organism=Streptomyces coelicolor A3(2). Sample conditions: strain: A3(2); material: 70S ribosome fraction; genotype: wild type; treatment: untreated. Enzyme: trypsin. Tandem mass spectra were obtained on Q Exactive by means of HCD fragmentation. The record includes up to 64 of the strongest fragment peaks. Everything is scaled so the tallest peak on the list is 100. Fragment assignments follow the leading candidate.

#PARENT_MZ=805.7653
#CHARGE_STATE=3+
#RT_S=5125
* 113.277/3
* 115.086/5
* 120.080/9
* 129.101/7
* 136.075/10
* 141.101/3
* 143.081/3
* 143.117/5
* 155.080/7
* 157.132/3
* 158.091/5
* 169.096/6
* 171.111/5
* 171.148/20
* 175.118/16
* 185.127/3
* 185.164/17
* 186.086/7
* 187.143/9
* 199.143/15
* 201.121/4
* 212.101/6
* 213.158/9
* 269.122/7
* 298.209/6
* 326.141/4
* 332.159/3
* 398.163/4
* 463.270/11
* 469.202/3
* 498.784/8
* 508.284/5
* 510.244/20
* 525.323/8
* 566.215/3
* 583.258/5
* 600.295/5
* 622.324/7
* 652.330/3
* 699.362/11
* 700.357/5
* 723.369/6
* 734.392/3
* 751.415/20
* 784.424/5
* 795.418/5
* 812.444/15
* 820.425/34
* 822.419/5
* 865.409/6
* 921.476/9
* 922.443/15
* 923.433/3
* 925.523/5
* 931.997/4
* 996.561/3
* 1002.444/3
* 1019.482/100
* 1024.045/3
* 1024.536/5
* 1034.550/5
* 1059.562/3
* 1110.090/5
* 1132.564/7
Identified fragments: 175.12 y1, 508.28 y4, 622.32 y5, 865.41 y7, 1019.48 y9, 510.24 y9(2+), 1132.56 y10, 213.16 b2, 600.30 b6, 699.36 b7, 812.44 b8, 925.52 b9, 996.56 b10, 158.09 y1-NH3, 795.42 b8-NH3, 185.16 a2, 143.12 int(AV-CO), 155.08 int(PG), 157.13 int(LA-CO), 171.11 int(AV), 185.13 int(LA), 186.09 int(NA), 201.12 int(TV), 269.12 int(PGN), 298.21 int(ILA), 398.16 int(PGNE), 136.08 immonium Y
Likeliest peptide: IVNGDTVILASSLIPGNENAVYR 0.99
Mods: none
Molecular formula: C106H175N29O35
Calculated mass: 2414.2805 Da
Matched intensity: 53%
Cleavages seen: 12 of 22
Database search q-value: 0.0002
Source protein: Ribonuclease J (rnj, O86842)
Organism: Streptomyces coelicolor
Neutral mass: 2414.274 Da
Order not shown by the fragments: I1-V2, N3-T6, S11-L13, P15-G16, N17-E18, A20-Y22